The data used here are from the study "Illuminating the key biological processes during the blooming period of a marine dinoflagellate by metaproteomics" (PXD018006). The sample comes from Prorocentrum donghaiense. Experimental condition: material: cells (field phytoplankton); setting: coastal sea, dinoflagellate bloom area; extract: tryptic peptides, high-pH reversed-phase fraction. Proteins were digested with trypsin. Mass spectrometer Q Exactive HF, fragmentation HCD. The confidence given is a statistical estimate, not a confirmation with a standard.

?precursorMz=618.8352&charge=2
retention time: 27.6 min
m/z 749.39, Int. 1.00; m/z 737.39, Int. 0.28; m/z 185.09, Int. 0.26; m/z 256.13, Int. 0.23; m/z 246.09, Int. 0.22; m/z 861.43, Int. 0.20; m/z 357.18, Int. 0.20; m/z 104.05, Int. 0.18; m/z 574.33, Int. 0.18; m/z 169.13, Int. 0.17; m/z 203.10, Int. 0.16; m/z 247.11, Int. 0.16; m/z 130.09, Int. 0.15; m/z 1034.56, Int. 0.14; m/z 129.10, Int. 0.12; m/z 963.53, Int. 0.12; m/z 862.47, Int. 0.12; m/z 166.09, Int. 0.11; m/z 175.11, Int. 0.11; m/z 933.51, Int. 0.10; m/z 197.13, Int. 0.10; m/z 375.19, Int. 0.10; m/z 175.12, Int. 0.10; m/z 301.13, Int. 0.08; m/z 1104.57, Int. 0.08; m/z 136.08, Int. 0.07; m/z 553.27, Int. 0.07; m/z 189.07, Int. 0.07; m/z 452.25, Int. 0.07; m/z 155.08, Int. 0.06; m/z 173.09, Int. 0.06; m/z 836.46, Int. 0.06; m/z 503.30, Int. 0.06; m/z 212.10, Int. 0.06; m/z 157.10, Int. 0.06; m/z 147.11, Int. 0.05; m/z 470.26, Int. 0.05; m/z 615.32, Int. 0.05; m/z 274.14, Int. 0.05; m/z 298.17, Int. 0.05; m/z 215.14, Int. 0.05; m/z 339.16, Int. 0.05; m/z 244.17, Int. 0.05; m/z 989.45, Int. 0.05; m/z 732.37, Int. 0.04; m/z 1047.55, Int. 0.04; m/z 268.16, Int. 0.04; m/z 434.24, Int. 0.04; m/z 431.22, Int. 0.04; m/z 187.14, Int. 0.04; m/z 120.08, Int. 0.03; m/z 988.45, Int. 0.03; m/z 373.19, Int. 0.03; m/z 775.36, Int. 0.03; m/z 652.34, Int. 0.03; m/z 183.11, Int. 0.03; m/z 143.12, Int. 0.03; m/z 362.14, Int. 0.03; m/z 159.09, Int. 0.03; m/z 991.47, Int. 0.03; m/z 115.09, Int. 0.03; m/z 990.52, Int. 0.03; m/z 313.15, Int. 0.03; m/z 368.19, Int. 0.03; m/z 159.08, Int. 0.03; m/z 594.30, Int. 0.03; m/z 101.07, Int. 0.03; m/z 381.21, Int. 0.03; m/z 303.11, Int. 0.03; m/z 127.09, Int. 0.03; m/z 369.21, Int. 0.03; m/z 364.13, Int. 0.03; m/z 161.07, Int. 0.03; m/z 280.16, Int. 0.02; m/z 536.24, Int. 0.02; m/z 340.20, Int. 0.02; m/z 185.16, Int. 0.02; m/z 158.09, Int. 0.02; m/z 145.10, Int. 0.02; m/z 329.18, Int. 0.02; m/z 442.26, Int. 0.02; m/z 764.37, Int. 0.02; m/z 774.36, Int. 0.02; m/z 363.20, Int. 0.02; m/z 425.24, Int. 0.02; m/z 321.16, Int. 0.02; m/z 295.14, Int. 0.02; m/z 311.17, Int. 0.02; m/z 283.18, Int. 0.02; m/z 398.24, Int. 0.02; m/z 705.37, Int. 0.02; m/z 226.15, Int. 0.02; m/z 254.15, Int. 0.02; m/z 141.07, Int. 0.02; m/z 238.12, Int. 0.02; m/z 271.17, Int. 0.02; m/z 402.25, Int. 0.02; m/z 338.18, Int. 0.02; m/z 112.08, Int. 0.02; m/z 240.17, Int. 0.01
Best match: TTATLPVTNYR, firm, 99%
Molecular formula: C54H89N15O18
Monoisotopic mass: 1235.6510 Da
Intensity explained: 49%
Termini: one end was not made by the enzyme
Marked peaks:
y1: 175.12
y2: 338.18
y4: 553.27
y5: 652.34
y6: 749.39
y7: 862.47
y8: 963.53
y9: 1034.56
b2: 203.10
b3: 274.14
b4: 375.19
y1-NH3: 158.09
y2-NH3: 321.16
y4-NH3: 536.24
y6-NH3: 732.37
b2-H2O: 185.09
b3-H2O: 256.13
b4-H2O: 357.18
b5-H2O: 470.26
a2: 175.11
internal TA-CO: 145.10
internal TA-H2O: 155.08
internal PV-CO: 169.13
internal TA: 173.09
internal TL-CO: 187.14
internal PV: 197.13
internal TL: 215.14
internal PVT-H2O: 280.16
internal PVT: 298.17
Y immonium: 136.08